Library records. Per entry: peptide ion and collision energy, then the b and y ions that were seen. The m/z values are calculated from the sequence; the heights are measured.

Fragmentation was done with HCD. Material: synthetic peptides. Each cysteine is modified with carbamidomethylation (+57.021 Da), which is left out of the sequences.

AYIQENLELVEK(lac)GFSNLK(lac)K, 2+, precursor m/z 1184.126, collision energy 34
[147.113,15] y1+;
[235.108,90] b2+;
[347.229,84] y2+;
[348.192,31] b3+;
[460.313,30] y3+;
[476.250,15] b4+;
[574.356,28] y4+;
[605.293,19] b5+;
[661.388,55] y5+;
[808.456,21] y6+;
[832.420,23] b7+;
[865.478,100] y7+;
[961.463,11] b8+;
[1065.594,63] y8+;
[1074.547,8] b9+;
[1194.636,91] y9+;
[1293.705,54] y10+;
[1406.789,46] y11+;
[1535.832,40] y12+;
[1648.916,17] y13+;
[1762.958,7] y14+;
[1892.001,6] y15+

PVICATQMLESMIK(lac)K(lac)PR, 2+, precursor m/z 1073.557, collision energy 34
[175.119,15] y1+;
[197.128,100] b2+;
[272.172,45] y2+;
[310.213,30] b3+;
[472.288,25] y3+;
[672.404,32] y4+;
[785.488,21] y5+;
[916.528,17] y6+;
[1003.560,64] y7+;
[1132.603,67] y8+;
[1245.687,72] y9+;
[1376.728,74] y10+;
[1504.786,42] y11+;
[1605.834,47] y12+;
[1676.871,37] y13+

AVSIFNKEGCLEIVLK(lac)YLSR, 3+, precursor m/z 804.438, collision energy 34
[171.113,8] b2+;
[175.119,100] y1+;
[258.145,16] b3+;
[371.229,18] b4+;
[518.297,7] b5+;
[738.414,8] y5+;
[946.499,9] b9+;
[1121.101,60] y18++